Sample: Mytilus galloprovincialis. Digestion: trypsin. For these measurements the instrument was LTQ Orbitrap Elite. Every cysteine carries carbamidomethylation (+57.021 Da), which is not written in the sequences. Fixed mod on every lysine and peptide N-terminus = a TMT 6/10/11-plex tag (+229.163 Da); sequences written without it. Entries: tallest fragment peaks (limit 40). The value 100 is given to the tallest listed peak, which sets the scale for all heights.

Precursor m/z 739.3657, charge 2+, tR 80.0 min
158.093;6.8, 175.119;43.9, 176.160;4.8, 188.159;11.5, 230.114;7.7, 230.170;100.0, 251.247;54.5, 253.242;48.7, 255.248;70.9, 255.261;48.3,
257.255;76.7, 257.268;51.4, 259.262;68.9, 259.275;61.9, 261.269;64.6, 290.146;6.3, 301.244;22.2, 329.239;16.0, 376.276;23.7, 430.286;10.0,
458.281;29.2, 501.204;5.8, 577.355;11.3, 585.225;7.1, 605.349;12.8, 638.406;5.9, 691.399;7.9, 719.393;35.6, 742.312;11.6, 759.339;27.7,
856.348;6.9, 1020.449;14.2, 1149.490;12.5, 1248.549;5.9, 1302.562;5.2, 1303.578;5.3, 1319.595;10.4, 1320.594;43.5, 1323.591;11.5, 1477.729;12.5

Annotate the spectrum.
y1-NH3 = 158.093; y1 = 175.119; intact tag = 230.170; y2 = 290.146; a1 = 301.244; b1 = 329.239; a2 = 430.286; b2 = 458.281; y4-NH3 = 501.204; a3 = 577.355; int. PSGNND = 585.225; b3 = 605.349; a4 = 691.399; b4 = 719.393; y7-NH3 = 742.312; y7 = 759.339; y8-NH3 = 856.348; y9 = 1020.449; y10 = 1149.490; p = 1477.729

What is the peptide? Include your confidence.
{"VEFNPSGNNDR": "99%"}

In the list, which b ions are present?
b1, b2, b3 and b4.

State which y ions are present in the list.
y1, y2, y7, y9 and y10.

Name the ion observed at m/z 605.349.
That peak, m/z 605.349, is b3: the first 3 residues (VEF), charge 1+.